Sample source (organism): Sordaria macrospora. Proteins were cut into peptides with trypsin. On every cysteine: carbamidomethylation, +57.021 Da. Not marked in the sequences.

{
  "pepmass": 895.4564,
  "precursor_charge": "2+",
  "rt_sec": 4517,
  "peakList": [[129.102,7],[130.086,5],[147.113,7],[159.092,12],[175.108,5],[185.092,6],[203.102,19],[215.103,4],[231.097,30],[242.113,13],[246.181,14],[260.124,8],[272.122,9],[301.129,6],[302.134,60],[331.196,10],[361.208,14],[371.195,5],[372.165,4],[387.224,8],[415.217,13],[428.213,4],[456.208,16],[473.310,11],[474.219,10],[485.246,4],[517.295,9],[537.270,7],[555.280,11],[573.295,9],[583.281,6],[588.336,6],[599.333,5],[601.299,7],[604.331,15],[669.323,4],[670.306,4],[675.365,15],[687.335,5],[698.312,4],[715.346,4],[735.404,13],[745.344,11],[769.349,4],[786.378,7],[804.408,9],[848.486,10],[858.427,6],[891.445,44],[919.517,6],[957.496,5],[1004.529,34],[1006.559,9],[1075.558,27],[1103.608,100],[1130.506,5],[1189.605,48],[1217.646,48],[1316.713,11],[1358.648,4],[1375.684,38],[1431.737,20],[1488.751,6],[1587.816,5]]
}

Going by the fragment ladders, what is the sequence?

At charge 2+, a precursor m/z of 895.4564 gives a neutral mass of 1788.898 Da.

y ladder (C-terminus first), start = water + proton (19.018):
y1 147.113: +128.095 = K
y2 246.181: +99.068 = V
y3 361.208: +115.027 = D
y ion 517.295: +156.087 = possibly R, or G + V (order not shown)
y ion 604.331: +87.036 = S
y ion 675.365: +71.034 = A
y ion 804.408: +129.043 = E
y ion 891.445: +87.037 = S
y ion 1004.529: +113.084 = L/I
y ion 1075.558: +71.029 = A
y ion 1189.605: +114.047 = N
y ion 1375.684: +186.079 = W
y ion 1488.751: +113.067 = L/I
From the last y ion to the intact peptide (MH+): 301.15 = an unresolved gap

Stepping through the b ions from the N-terminus, beginning from a proton (1.007):
b2 231.097: +230.090 = possibly E + T, or M + V (order not shown)
b3 302.134: +71.037 = A
b4 415.217: +113.083 = L/I
b5 601.299: +186.082 = W
b6 715.346: +114.047 = N
b7 786.378: +71.032 = A

Putting the steps together: (230.090 Da)ALWNALSEAS(156.087 Da)DVK. This is not a full sequence. Leu and Ile weigh the same, so both are written L.

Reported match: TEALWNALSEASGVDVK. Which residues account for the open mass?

TE weighs 230.090, for the gap of 230.090.
GV weighs 156.090, for the gap of 156.087.
Peptide mass: 1788.889 Da (calculated).

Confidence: firm
Peak labels:
b3: 302.134
y12: 1189.605
y9: 891.445
y13: 1375.684
y10: 1004.529
b2: 231.097
y11: 1075.558
a2: 203.102
y7: 675.365
y6: 604.331
y2: 246.181
y3: 361.208
b4: 415.217
imm. W: 159.092
y5: 517.295
int(GVD): 272.122
y8: 804.408
a4: 387.224
y1-H2O: 129.102
b7: 786.378
b5: 601.299
y1: 147.113
b5-H2O: 583.281
y14: 1488.751
int(WN): 301.129
y1-NH3: 130.086
int(GVDV): 371.195
b6-NH3: 698.312
int(VD): 215.103
b7-NH3: 769.349
y13-NH3: 1358.648
b6: 715.346
int(WNA): 372.165